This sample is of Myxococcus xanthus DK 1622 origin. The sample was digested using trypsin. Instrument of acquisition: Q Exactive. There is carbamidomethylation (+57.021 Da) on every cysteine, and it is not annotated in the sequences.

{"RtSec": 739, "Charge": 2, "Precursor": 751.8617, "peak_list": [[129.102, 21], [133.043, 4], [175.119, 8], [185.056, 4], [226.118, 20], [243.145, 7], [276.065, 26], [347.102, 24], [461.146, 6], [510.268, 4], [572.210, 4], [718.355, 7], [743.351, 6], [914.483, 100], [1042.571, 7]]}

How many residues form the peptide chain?
It has 13 residues.

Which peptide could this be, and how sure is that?
  CDANKPVAHTSFR, 99%

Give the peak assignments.
mz,ion
133.043,a1
175.119,y1
243.145,int(NK)
276.065,b2
347.102,b3
461.146,b4
510.268,y4
572.210,b5-NH3
718.355,y6
743.351,p-NH3++
914.483,y8
1042.571,y9

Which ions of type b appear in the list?
b2, b3 and b4.